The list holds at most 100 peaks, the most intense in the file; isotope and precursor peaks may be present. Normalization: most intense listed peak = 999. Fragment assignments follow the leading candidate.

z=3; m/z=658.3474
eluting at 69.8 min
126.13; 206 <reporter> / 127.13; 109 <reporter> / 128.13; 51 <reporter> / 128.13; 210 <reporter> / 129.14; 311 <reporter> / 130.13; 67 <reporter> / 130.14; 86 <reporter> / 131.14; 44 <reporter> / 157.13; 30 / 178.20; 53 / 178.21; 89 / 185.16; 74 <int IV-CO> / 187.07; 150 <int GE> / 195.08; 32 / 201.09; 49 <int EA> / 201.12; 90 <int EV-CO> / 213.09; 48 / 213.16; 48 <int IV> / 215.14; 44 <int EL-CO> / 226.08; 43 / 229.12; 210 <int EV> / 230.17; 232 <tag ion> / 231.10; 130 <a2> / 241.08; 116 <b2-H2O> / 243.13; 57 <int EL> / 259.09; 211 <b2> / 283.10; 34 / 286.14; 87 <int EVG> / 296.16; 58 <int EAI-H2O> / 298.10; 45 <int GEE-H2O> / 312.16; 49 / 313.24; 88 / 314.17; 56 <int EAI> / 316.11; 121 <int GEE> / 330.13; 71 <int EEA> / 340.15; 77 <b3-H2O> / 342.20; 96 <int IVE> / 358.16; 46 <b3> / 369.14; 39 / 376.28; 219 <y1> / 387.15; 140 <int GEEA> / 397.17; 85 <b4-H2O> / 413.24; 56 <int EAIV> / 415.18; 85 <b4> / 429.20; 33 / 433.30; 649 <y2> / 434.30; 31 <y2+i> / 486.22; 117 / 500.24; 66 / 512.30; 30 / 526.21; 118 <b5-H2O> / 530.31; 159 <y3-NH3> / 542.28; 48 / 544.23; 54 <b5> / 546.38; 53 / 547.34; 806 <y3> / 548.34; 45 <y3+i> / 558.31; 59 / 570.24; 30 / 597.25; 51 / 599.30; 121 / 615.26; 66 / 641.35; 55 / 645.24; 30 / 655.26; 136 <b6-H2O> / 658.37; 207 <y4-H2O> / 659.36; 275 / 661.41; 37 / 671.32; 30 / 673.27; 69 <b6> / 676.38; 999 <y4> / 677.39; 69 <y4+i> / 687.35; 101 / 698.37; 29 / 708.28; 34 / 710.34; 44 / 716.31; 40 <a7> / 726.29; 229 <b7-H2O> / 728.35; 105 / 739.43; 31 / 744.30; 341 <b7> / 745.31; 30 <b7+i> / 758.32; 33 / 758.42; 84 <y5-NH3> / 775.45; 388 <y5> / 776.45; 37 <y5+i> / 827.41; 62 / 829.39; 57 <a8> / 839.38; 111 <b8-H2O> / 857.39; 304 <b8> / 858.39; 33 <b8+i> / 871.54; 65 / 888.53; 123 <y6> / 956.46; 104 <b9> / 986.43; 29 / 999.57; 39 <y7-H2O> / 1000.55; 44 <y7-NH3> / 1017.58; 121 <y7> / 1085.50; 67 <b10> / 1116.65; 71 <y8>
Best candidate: EEVGEEAIVELVENGK[TMT6plex] (99%)
Elemental formula: C82[13C]4H142N19[15N]O32
Monoisotopic mass: 1972.0204 Da
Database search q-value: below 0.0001
From protein: Myosin-9 (Myh9, Q8VDD5)
Protein's organism: Mus musculus

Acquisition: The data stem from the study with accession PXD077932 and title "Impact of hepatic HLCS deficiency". Material from Mus musculus was analysed. Sample details: run type: fraction series; material: liver; genotype: Hlcs floxed; time: 24 h fasted; tmt mix: eGFP-injected control and iCre-injected Hlcs liver knockout; fraction: 3. The peptides result from digestion with trypsin. Instrument: Orbitrap Fusion Lumos (fragmentation by HCD).